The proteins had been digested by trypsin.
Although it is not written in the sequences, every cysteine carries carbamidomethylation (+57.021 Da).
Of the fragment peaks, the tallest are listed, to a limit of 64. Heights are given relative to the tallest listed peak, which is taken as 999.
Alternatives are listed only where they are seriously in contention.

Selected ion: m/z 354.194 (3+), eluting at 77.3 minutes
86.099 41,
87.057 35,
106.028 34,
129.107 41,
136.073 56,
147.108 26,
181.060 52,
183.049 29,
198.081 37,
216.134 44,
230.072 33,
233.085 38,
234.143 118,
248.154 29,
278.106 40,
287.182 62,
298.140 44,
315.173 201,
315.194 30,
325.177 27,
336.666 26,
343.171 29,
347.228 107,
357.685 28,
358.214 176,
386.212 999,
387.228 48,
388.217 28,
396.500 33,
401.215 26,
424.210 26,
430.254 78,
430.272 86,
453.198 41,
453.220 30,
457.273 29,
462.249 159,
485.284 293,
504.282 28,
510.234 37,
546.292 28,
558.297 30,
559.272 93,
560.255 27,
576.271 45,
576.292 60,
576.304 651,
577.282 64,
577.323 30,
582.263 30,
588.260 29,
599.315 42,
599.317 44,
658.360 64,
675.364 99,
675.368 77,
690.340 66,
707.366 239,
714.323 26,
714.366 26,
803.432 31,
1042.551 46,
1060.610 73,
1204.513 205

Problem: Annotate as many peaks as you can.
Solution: 234.143 [y2]; 347.228 [y3]; 462.249 [y4]; 576.304 [y5]; 675.368 [y6]; 315.173 [b3]; 386.212 [b4]; 485.284 [b5]; 599.317 [b6]; 714.366 [b7]; 357.685 [b7++]; 216.134 [y2-H2O]; 558.297 [y5-H2O]; 559.272 [y5-NH3]; 287.182 [a3]; 86.099 [L/I immonium]

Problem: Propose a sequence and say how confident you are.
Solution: RSAAVNDLSK (prob. 0.99)

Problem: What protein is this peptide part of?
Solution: CagA (cagA, Q8KZH7, Helicobacter pylori), residues 1071 to 1080.

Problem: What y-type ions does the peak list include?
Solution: y2, y3, y4, y5 and y6.